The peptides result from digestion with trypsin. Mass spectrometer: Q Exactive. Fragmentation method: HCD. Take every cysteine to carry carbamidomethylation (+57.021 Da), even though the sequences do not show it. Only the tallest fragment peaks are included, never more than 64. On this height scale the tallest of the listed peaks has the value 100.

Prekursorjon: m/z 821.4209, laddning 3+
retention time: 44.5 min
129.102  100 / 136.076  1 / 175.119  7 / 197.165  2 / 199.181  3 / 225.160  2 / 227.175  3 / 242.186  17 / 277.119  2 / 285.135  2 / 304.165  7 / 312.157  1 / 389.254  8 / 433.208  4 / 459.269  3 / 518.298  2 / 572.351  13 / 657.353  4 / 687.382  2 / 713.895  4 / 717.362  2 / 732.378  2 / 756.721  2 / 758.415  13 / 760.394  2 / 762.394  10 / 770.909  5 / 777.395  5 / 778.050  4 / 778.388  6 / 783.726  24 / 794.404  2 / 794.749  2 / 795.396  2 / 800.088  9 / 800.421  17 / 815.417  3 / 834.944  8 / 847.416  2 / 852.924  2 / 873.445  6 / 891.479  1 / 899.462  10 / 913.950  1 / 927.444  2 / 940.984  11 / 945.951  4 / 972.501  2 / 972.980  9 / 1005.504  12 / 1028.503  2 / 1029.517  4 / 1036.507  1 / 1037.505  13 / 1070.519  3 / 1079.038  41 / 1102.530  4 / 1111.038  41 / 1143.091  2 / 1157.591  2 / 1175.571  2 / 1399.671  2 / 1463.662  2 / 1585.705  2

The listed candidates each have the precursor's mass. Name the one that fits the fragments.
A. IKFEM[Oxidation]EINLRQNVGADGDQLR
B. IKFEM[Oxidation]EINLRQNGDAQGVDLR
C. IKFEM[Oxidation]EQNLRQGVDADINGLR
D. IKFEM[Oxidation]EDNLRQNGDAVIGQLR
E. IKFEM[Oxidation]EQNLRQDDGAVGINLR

Answer: C
Compare the matched b and y ions: 10 for A, 15 for B, 24 for C, 9 for D and 17 for E.

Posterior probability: 0.99
Marked peaks:
ion	m/z
y1	175.119
b2-17	225.160
b2	242.186
internal FE	277.119
b3	389.254
y4	459.269
b4	518.298
y5	572.351
y12(2+)	657.353
y6	687.382
y13(2+)	713.895
b11(2+)	717.362
y7	758.415
y14-17(2+)	762.394
y14(2+)	770.909
y20(3+)	783.726
b13(2+)	795.396
parent-64(3+)	800.088
parent-64(3+) 13C	800.421
parent-18(3+)	815.417
y15(2+)	834.944
b14(2+)	852.924
y8	873.445
y16(2+)	899.462
y17-64(2+)	940.984
b16(2+)	945.951
y9	972.501
y17(2+)	972.980
y18-64(2+)	1005.504
y18-18(2+)	1028.503
y10	1029.517
y18(2+)	1037.505
b19-18(2+)	1079.038
y19-17(2+)	1102.530
y19(2+)	1111.038
y11	1157.591